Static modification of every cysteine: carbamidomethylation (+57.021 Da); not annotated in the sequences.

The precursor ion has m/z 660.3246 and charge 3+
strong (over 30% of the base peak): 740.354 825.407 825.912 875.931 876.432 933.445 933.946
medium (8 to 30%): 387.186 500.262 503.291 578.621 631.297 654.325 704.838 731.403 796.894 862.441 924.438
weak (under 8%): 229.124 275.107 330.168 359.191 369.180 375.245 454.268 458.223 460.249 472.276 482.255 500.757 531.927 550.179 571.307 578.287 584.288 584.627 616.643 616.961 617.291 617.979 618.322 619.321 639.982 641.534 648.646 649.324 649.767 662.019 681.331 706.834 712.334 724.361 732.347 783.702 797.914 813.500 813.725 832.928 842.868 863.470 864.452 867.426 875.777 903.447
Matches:
  IDTGIAFFDHMLDQISR | very strong
Molecular formula: C88H135N23O27S; Precursor error: -5.0 ppm; Share of listed intensity explained: 84%; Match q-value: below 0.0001; Residues the ladder does not order: F8-H10, Q14-R17
Peaks accounted for:
330.17	b3
359.19	a4
369.18	b4-H2O
387.19	b4
472.28	a5
482.26	b5-H2O
500.26	b5
503.29	y4
571.31	b6
584.29	y15+++
584.63	y15+++ iso1
618.32	y5
631.30	y10++
654.33	prec-H2O+++
681.33	b12++
704.84	y11++
731.40	y6
740.35	y12++
796.89	y13++
825.41	y14++
825.91	y14++ iso1
862.44	y7
867.43	y15-NH3++
875.93	y15++
876.43	y15++ iso1
924.44	y16-H2O++
933.45	y16++
933.95	y16++ iso1

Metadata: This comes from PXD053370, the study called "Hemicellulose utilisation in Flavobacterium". The sample material stems from Flavobacterium sp. F52. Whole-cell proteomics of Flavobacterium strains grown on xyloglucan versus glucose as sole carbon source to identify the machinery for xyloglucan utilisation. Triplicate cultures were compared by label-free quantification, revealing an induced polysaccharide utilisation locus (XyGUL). Sample details: strain: DSM2064 (UW101); material: whole cells; medium: minimal A medium with xyloglucan. Protease for the digest: trypsin. Data acquired on Orbitrap Fusion.